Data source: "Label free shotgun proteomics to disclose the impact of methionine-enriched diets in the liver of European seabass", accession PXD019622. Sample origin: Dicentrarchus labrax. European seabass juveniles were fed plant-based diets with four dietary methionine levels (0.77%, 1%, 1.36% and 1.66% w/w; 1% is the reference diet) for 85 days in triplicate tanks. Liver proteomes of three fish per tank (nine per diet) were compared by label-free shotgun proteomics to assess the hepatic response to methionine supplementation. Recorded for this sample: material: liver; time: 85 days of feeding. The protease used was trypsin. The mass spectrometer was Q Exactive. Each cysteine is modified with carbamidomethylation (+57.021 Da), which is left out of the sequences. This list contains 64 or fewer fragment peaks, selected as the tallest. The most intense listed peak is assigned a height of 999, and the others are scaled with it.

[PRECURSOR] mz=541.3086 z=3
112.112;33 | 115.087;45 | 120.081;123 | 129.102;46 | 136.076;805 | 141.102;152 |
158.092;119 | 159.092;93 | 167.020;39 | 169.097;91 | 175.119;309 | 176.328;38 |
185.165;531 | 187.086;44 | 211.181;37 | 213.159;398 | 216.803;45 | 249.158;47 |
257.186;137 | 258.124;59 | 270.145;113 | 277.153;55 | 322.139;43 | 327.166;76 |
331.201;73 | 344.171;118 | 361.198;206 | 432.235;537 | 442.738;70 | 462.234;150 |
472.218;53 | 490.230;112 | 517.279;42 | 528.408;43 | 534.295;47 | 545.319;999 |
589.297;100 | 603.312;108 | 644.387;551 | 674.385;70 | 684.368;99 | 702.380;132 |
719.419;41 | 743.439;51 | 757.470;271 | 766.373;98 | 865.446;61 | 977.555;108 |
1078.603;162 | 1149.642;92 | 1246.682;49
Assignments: {"immonium Y": 136.076, "int. PA-CO": 141.102, "y1-NH3": 158.092, "immonium W": 159.092, "int. PA": 169.097, "y1": 175.119, "a2": 185.165, "b2": 213.159, "int. LY-CO": 249.158, "int. AW": 258.124, "int. PAT": 270.145, "int. LY": 277.153, "int. TGY": 322.139, "int. PATG": 327.166, "y2-NH3": 344.171, "y2": 361.198, "y3": 432.235, "int. PATGY": 490.230, "y4": 545.319, "int. PATGYL": 603.312, "y5": 644.387, "a7": 674.385, "b7-H2O": 684.368, "b7": 702.380, "y6": 757.470, "b8": 865.446, "y8": 977.555, "y9": 1078.603, "y10": 1149.642, "y11": 1246.682}
Rank 1: VLYPATGYLVLAWR
Chance of being right: 0.99
Theoretical neutral mass: 1620.9028 Da
Cleavages seen: 12 of 13
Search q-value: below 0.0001
Measured neutral mass: 1620.904 Da
Residues whose order the peaks leave open: V1-L2